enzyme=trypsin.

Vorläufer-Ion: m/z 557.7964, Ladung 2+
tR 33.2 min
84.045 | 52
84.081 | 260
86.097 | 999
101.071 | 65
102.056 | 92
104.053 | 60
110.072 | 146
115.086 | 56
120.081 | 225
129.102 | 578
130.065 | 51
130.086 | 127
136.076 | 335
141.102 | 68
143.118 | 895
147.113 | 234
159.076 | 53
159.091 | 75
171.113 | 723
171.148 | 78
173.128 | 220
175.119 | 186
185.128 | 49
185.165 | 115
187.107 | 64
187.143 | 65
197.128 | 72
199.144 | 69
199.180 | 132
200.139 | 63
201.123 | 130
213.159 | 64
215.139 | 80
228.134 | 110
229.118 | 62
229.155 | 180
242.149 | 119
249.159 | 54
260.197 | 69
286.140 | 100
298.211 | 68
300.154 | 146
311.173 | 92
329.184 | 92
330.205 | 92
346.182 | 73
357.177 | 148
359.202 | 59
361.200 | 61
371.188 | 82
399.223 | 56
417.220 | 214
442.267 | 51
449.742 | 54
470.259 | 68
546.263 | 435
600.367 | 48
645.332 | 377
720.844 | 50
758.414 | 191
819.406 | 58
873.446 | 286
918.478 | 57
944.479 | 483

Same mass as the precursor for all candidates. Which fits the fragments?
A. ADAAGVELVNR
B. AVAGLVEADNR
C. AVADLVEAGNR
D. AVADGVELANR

The peptide is AVADLVEAGNR (C). Matching the b and y ions to the spectrum gives 1 for A, 5 for B, 12 for C and 7 for D.

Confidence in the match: 0.99
Identified fragments: 84.05 = imm E-18, 86.10 = imm L/I, 102.06 = imm E, 143.12 = a2, 171.11 = b2, 175.12 = y1, 185.17 = int. LV-28, 201.12 = int. DL-28, 213.16 = int. LV, 229.12 = int. DL, 242.15 = b3, 286.14 = int. VAD, 300.15 = int. ADL, 329.18 = a4, 346.18 = y3, 357.18 = b4, 399.22 = int. VADL, 417.22 = y4, 442.27 = a5, 470.26 = b5, 546.26 = y5, 645.33 = y6, 758.41 = y7, 873.45 = y8, 944.48 = y9